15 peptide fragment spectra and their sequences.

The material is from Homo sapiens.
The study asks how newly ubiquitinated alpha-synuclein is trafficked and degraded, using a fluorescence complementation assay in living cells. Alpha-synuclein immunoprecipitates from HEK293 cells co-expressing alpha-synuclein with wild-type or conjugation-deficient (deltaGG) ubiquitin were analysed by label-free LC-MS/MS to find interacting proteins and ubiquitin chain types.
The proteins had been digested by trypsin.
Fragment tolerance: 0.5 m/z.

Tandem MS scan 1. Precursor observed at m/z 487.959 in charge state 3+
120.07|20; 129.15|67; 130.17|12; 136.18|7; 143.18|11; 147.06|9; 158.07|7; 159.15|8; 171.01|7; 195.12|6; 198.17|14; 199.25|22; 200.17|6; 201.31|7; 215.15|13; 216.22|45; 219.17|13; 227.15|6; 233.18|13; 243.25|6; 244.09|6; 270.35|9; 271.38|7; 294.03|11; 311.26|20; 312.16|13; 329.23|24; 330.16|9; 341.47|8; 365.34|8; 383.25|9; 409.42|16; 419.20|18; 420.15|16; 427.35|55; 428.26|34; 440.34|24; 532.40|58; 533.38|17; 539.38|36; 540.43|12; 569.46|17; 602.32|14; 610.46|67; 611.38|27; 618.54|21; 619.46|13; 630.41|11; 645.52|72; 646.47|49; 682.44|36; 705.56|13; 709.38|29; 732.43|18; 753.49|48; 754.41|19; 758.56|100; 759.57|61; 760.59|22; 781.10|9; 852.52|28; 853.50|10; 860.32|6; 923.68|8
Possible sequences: {"KVLC[+125.0477]LAVAVGHVK": "90%"}
Observed mass: 1460.855 Da
Peak assignments:
147.06	y1
383.25	y3
440.34	y4
539.38	y5
270.35	y5^2
610.46	y6
709.38	y7
569.46	b4
682.44	b5
753.49	b6
852.52	b7
923.68	b8
129.15	y1-18
611.38	y6+i
754.41	b6+i
853.50	b7+i

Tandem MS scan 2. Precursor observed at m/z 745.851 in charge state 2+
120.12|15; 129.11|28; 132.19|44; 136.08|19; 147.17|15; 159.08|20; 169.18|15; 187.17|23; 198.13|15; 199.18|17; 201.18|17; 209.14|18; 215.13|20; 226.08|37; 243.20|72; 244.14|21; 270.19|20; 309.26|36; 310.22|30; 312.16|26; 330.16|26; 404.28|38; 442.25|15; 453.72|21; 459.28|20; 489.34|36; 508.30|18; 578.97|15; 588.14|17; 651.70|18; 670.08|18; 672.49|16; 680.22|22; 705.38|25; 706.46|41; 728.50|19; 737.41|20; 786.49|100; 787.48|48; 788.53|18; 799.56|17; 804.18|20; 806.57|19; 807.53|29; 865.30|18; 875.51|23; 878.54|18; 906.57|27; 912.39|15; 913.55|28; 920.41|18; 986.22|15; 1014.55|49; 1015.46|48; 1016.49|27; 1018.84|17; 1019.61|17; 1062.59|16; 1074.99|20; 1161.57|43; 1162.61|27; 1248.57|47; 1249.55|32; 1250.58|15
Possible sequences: {"NQSFC[+125.0477]PTVNLDK": "90%"}
Observed mass: 1489.687 Da
Peak assignments:
147.17	y1
489.34	y4
786.49	y7
1014.55	y8
1161.57	y9
1248.57	y10
243.20	b2
330.16	b3
705.38	b5
129.11	y1-18
226.08	b2-17
312.16	b3-18
459.28	b4-18
215.13	a2
120.12	immonium F
787.48	y7+i
1162.61	y9+i
1249.55	y10+i

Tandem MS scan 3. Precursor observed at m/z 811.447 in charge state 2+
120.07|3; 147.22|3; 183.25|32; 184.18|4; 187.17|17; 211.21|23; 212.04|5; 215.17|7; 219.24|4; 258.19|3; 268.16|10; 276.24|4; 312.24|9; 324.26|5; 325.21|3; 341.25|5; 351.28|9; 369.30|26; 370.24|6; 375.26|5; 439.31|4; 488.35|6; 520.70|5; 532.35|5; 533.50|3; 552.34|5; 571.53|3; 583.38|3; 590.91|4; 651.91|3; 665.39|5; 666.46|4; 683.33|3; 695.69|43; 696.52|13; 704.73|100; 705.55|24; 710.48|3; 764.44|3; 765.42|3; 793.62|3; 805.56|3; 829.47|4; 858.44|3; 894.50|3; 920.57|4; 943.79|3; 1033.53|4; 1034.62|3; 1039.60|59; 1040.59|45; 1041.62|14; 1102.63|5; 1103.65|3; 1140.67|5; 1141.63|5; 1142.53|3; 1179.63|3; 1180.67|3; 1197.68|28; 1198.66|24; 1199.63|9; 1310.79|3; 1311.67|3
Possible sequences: {"DVPLGTPLC[+125.0477]IIVEK": "90%"}
Observed mass: 1620.879 Da
Peak assignments:
147.22	y1
276.24	y2
375.26	y3
488.35	y4
829.47	y6
1039.60	y8
1140.67	y9
1197.68	y10
1310.79	y11
704.73	y12^2
215.17	b2
312.24	b3
793.62	b8
258.19	y2-18
1179.63	y10-18
1180.67	y10-17
695.69	y12-18^2
187.17	a2
1040.59	y8+i
1198.66	y10+i

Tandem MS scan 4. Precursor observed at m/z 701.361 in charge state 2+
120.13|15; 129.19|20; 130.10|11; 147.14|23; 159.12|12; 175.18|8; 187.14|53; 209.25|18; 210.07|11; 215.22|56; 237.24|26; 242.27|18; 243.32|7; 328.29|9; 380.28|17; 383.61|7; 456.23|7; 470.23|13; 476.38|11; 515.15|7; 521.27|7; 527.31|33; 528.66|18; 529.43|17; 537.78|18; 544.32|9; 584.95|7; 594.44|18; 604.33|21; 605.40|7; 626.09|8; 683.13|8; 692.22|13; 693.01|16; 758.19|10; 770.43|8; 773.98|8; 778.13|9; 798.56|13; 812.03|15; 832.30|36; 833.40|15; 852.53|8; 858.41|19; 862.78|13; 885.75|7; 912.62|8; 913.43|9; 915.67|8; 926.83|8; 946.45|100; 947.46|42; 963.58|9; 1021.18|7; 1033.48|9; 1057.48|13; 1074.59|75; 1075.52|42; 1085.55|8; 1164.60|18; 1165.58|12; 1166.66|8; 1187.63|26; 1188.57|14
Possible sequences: {"TLIQNC[+125.0477]GASTIR": "90%"}
Observed mass: 1400.707 Da
Peak assignments:
175.18	y1
476.38	y4
604.33	y6
832.30	y7
946.45	y8
1074.59	y9
537.78	y9^2
1187.63	y10
594.44	y10^2
215.22	b2
328.29	b3
456.23	b4
1057.48	y9-17
187.14	a2
770.43	a6
692.22	prec-18^2
605.40	y6+i
833.40	y7+i
947.46	y8+i
1075.52	y9+i
1188.57	y10+i

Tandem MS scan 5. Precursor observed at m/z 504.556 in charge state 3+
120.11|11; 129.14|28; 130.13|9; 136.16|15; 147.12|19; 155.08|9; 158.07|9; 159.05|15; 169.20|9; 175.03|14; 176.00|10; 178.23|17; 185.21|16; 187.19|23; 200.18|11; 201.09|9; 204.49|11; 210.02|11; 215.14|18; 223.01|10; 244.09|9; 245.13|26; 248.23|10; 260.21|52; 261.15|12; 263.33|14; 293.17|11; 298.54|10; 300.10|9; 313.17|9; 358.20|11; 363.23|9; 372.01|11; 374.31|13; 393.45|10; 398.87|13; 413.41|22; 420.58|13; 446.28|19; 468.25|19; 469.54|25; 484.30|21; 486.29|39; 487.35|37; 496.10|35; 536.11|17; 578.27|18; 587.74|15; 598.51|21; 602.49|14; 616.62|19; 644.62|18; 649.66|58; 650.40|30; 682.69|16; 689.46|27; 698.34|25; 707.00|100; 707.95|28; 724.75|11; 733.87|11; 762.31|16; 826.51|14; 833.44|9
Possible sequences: {"VDC[+125.0477]DQHSDIAQR": "90%"}
Observed mass: 1510.646 Da
Peak assignments:
175.03	y1
374.31	y3
602.49	y5
689.46	y6
826.51	y7
649.66	y10^2
707.00	y11^2
215.14	b2
187.19	a2

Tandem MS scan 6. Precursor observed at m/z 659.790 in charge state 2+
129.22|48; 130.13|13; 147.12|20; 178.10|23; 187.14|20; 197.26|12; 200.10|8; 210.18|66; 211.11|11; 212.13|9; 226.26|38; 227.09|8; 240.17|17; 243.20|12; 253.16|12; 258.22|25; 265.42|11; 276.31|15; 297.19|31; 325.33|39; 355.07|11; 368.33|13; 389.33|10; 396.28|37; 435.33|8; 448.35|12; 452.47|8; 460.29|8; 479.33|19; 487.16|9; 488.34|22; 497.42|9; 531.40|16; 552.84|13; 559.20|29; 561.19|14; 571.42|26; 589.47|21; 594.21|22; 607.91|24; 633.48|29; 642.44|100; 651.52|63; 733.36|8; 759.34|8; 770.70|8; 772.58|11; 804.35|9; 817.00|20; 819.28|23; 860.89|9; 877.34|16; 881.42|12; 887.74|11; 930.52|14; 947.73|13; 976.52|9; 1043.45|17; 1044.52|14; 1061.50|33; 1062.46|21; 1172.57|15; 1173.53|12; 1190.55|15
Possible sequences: {"KENQWC[+125.0477]EEK": "90%"}
Observed mass: 1317.565 Da
Peak assignments:
147.12	y1
276.31	y2
819.28	y5
1061.50	y7
531.40	y7^2
1190.55	y8
258.22	b2
1043.45	b7
1172.57	b8
129.22	y1-18
240.17	b2-18
1044.52	b7+i
1062.46	y7+i

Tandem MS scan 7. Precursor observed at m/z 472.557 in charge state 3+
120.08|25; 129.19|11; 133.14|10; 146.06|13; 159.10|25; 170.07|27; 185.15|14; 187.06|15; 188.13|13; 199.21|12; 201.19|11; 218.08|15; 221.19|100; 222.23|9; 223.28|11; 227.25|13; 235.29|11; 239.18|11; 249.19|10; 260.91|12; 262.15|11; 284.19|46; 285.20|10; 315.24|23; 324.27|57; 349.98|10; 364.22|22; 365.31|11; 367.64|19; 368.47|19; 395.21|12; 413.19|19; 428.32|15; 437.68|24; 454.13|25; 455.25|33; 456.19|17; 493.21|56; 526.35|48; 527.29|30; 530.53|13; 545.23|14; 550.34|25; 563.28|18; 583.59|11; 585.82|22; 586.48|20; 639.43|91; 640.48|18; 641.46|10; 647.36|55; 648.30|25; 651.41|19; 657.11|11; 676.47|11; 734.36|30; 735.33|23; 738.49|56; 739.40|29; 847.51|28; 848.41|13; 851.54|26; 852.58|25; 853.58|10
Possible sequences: {"NMSVHLSPC[+125.0477]FR": "90%"}
Observed mass: 1414.649 Da
Peak assignments:
550.34	y3
647.36	y4
324.27	y4^2
734.36	y5
367.64	y5^2
847.51	y6
493.21	y7^2
585.82	y9^2
651.41	y10^2
218.08	a2
120.08	immonium F
648.30	y4+i
848.41	y6+i

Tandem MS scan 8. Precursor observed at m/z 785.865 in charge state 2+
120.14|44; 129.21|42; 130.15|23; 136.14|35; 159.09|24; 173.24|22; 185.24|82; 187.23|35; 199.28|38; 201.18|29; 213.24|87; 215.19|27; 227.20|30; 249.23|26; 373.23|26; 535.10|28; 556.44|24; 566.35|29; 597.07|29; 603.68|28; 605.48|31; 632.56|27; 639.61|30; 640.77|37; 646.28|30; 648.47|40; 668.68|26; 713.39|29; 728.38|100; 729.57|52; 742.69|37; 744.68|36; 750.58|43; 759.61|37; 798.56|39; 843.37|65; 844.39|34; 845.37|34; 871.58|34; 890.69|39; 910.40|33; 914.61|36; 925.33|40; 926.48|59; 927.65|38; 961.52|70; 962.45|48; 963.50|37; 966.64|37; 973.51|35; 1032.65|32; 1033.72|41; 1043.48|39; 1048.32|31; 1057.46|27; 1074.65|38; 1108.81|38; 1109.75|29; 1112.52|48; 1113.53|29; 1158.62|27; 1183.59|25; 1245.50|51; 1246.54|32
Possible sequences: {"VLISDSLDPC[+125.0477]C[+125.0477]R": "90%"}
Observed mass: 1569.715 Da
Peak assignments:
843.37	y5
1043.48	y7
1158.62	y8
1245.50	y9
213.24	b2
185.24	a2
728.38	y4 or b7
844.39	y5+i
1246.54	y9+i

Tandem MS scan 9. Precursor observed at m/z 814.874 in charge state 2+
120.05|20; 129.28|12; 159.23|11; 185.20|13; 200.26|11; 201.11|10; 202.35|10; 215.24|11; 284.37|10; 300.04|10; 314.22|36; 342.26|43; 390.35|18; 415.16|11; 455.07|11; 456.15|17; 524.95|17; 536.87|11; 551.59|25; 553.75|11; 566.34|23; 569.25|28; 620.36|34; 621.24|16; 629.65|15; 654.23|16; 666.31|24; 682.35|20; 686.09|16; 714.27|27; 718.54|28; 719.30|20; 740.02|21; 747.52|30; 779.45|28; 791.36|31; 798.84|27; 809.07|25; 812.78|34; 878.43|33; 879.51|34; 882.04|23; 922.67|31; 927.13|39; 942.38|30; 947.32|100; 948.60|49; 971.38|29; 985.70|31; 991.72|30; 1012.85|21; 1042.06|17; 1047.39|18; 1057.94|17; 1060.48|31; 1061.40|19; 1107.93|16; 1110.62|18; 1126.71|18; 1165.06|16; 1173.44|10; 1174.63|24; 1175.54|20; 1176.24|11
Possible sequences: {"LC[+125.0477]LNIC[+125.0477]VGESGDR": "90%"}
Observed mass: 1627.733 Da
Peak assignments:
620.36	y6
947.32	y8
1060.48	y9
1174.63	y10
342.26	b2
455.07	b3
569.25	b4
682.35	b5
314.22	a2
654.23	a5
621.24	y6+i
1061.40	y9+i
1175.54	y10+i

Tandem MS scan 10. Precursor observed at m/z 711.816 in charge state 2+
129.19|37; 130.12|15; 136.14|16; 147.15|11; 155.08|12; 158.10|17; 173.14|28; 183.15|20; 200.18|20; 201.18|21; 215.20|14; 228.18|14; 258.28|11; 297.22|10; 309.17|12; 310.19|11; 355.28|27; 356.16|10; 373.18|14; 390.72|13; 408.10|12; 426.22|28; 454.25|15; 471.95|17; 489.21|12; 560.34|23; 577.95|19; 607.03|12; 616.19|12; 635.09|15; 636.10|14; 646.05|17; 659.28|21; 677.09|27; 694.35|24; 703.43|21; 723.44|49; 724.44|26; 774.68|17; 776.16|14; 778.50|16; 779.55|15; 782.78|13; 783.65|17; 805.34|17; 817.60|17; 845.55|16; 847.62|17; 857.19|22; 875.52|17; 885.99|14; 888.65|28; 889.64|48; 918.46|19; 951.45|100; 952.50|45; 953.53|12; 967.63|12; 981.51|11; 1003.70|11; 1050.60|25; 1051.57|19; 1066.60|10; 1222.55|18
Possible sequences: {"EAGDVC[+125.0477]YADVQK": "90%"}
Observed mass: 1421.617 Da
Peak assignments:
147.15	y1
489.21	y4
560.34	y5
723.44	y6
951.45	y7
1050.60	y8
1222.55	y10
201.18	b2
373.18	b4
129.19	y1-18
183.15	b2-18
454.25	b5-18
173.14	a2
258.28	b3 or y2-17
136.14	immonium Y
724.44	y6+i
952.50	y7+i
1051.57	y8+i

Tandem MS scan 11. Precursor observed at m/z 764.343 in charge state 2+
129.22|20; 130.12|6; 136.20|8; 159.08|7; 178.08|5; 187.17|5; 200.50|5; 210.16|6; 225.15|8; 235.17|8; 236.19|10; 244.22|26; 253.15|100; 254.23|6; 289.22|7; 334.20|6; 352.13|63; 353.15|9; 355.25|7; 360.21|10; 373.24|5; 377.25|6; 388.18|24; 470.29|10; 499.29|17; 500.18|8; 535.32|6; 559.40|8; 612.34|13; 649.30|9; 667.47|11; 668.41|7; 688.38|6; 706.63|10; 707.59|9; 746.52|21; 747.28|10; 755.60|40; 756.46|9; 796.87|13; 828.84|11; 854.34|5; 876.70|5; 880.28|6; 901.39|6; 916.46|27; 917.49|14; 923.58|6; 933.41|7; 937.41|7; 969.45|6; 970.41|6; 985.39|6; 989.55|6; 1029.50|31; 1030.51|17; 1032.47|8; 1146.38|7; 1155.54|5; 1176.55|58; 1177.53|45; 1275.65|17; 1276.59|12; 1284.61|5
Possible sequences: {"DHVFLC[+125.0477]EGEEPK": "90%"}
Observed mass: 1526.671 Da
Peak assignments:
244.22	y2
373.24	y3
559.40	y5
688.38	y6
916.46	y7
1029.50	y8
1176.55	y9
1275.65	y10
253.15	b2
352.13	b3
499.29	b4
612.34	b5
969.45	b7
1155.54	b9
1284.61	b10
129.22	y1-18
355.25	y3-18
235.17	b2-18
334.20	b3-18
225.15	a2
755.60	prec-18^2
353.15	b3+i
500.18	b4+i
917.49	y7+i
1030.51	y8+i
1177.53	y9+i
1276.59	y10+i

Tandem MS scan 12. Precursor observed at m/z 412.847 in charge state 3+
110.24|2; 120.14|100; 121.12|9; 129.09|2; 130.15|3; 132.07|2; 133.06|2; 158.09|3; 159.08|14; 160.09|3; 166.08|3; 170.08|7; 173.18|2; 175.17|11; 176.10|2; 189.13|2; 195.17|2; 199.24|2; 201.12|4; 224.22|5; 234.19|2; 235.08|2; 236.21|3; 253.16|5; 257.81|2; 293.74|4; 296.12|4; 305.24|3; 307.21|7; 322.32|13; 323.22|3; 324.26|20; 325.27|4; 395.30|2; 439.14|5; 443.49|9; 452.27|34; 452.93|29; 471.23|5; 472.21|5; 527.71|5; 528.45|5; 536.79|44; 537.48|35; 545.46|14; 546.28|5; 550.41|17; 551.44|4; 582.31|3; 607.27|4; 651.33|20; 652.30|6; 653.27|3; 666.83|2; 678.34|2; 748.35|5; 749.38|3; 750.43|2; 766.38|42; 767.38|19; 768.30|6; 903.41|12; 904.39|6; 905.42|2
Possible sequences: {"FWHDTC[+125.0477]FR": "90%"}
Observed mass: 1235.519 Da
Peak assignments:
175.17	y1
322.32	y2
550.41	y3
651.33	y4
766.38	y5
903.41	y6
452.27	y6^2
545.46	y7^2
471.23	b3
236.21	b3^2
293.74	b4^2
158.09	y1-17
305.24	y2-17
748.35	y5-18
120.14	immonium F
159.08	immonium W
551.44	y3+i
652.30	y4+i
767.38	y5+i
904.39	y6+i

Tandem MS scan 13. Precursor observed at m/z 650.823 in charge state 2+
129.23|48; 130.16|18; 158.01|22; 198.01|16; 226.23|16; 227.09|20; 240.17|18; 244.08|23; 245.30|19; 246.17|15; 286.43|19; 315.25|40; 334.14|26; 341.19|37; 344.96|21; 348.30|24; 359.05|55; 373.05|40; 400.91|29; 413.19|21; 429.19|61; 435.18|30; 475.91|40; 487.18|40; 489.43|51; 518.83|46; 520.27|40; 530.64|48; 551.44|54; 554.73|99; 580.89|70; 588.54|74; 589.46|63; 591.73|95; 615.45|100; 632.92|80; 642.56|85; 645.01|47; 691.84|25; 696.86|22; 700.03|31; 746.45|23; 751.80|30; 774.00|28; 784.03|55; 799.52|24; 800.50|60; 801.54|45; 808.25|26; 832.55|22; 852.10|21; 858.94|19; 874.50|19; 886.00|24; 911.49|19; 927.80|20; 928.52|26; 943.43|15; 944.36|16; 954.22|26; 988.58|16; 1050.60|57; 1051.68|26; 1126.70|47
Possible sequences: {"ESPSEERLEPK": "90%"}
Modified residues: none; Theoretical neutral mass: 1299.6307 Da; Observed mass: 1299.631 Da
Peak assignments:
244.08	y2
373.05	y3
928.52	b8
129.23	y1-18
226.23	y2-18
227.09	y2-17
911.49	b8-17

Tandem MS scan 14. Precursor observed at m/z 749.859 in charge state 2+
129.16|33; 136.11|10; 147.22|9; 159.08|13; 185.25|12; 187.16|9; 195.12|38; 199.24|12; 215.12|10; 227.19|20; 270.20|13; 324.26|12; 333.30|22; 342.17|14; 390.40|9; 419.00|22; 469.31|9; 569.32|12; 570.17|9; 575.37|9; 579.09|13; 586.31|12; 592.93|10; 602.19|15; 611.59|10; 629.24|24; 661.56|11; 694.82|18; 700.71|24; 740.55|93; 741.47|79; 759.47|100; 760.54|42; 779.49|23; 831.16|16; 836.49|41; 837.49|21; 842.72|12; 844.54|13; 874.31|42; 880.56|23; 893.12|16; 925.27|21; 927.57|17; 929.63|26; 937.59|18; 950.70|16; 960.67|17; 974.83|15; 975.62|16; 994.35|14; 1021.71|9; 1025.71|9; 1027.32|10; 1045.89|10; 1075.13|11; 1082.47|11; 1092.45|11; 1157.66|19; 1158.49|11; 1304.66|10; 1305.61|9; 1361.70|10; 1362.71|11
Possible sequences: {"HGFC[+125.0477]GIPITDTGR": "90%"}
Observed mass: 1497.703 Da
Peak assignments:
333.30	y3
759.47	y7
929.63	y9
1157.66	y10
1304.66	y11
1361.70	y12
195.12	b2
342.17	b3
950.70	b8
324.26	b3-18
760.54	y7+i
1158.49	y10+i
1305.61	y11+i
1362.71	y12+i

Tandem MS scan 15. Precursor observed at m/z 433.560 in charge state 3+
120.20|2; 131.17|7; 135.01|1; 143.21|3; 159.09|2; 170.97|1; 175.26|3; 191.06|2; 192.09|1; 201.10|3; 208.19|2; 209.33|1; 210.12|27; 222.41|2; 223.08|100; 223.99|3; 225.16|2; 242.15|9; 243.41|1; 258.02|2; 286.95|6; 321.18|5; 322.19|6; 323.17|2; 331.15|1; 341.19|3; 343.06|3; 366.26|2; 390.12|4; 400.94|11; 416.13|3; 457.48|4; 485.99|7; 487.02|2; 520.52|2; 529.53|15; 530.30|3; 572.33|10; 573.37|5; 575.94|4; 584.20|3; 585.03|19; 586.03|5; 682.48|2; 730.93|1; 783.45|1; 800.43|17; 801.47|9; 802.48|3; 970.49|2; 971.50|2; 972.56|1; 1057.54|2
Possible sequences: {"LQSGIC[+125.0477]HLFR": "90%"}
Observed mass: 1297.658 Da
Peak assignments:
175.26	y1
322.19	y2
572.33	y4
800.43	y5
400.94	y5^2
457.48	y6^2
970.49	y7
485.99	y7^2
1057.54	y8
529.53	y8^2
242.15	b2
585.03	y9-17^2
573.37	y4+i
801.47	y5+i